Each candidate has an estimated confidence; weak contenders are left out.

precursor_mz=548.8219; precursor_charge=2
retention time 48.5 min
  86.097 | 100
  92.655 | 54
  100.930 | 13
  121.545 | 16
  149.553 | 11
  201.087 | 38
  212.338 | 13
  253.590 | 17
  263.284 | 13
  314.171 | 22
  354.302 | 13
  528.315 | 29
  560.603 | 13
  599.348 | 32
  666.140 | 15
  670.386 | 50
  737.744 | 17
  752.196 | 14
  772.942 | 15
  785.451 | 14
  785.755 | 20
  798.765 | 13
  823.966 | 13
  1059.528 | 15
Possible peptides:
- EALLAAGPQVK (99%)
PTMs: none
Formula: C49H85N13O15
Monoisotopic mass: 1095.6288 Da
Mass error: +0.4 ppm
Matched intensity: 48%
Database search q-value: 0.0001
Source protein: Poly [ADP-ribose] polymerase (PARP3, A0A671UE98)
Residues: 50-60
Organism: Sparus aurata
Residues the ladder does not order: E1-A2, G7-K11
Peak assignments:
86.10	immonium L/I
201.09	b2
314.17	b3
528.32	y5
599.35	y6
670.39	y7

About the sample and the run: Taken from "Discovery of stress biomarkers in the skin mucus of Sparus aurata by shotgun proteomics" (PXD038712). The sample was taken from Sparus aurata. The sample: material: skin mucus; treatment: hypoxia. Digestion protease: trypsin. Instrument of acquisition: Q Exactive.